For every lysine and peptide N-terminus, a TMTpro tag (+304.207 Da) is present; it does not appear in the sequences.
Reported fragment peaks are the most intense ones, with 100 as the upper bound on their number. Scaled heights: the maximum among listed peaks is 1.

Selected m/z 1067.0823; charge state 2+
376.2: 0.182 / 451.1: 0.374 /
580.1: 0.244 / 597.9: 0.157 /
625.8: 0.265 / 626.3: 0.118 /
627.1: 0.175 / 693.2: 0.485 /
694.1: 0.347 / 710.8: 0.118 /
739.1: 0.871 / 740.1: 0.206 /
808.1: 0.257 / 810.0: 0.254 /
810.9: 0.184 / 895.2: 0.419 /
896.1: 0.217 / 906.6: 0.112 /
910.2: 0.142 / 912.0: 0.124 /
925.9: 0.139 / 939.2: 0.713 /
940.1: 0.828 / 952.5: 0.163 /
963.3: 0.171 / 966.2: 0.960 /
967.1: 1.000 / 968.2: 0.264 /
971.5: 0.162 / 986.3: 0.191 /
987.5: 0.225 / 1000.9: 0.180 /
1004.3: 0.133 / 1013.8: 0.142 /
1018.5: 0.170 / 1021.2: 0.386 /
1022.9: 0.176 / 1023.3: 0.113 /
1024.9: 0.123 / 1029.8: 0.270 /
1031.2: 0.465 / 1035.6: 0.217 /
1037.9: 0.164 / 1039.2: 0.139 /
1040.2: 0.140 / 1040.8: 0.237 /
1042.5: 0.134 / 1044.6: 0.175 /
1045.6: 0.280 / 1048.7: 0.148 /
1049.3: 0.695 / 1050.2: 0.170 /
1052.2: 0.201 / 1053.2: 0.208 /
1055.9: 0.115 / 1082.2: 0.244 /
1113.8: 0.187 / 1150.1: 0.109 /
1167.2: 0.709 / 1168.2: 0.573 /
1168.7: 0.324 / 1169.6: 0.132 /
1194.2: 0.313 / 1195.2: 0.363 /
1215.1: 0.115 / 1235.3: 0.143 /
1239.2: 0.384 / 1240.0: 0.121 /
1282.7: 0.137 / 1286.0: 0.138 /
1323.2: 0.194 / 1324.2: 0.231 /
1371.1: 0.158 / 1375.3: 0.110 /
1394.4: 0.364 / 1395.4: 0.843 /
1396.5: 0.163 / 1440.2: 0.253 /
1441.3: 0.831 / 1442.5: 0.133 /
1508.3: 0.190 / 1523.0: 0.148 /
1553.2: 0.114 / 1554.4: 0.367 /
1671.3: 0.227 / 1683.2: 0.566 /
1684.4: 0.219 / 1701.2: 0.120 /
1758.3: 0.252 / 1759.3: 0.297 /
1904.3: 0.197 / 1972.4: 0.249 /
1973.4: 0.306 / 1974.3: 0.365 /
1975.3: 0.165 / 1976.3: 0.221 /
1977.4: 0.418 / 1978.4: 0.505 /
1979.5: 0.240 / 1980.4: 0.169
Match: ASYIAELDASDIEK
Confidence in the match: 99%
Chemical formula: C82[13C]14H155N17[15N]4O32 | Monoisotopic mass: 2132.1498 Da | Error: +0.1 ppm | Share of listed intensity explained: 28% | Bonds covered: 11 of 13 | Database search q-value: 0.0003 | Observed mass: 2132.150 Da
Interpreted peaks:
| m/z | ion |
|---|---|
| 451.1 | y1 |
| 580.1 | y2 |
| 597.9 | a3 or y8(2+) |
| 625.8 | b3 |
| 693.2 | y3 |
| 739.1 | b4 |
| 740.1 | b4 iso1 |
| 808.1 | y4 |
| 810.0 | b5 |
| 895.2 | y5 |
| 896.1 | y5 iso1 |
| 939.2 | b6 |
| 966.2 | y6 |
| 1052.2 | b7 |
| 1167.2 | b8 |
| 1168.2 | b8 iso1 |
| 1194.2 | y8 |
| 1323.2 | y9 |
| 1394.4 | y10 |

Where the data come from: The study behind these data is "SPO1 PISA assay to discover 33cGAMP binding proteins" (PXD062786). Sample from Bacillus phage SPO1. Sample details: material: phage-infected cell lysate; extract: soluble protein after heat treatment (PISA); multiplexed conditions: buffer control, 3′3′-cGAMP 200 µM, 3′3′-cGG 200 µM; heat gradient 48–58 °C. Cleavage enzyme: trypsin. The measurements used Orbitrap Eclipse as the mass spectrometer and CID for fragmentation. Fragment m/z values are accurate only to about 0.5.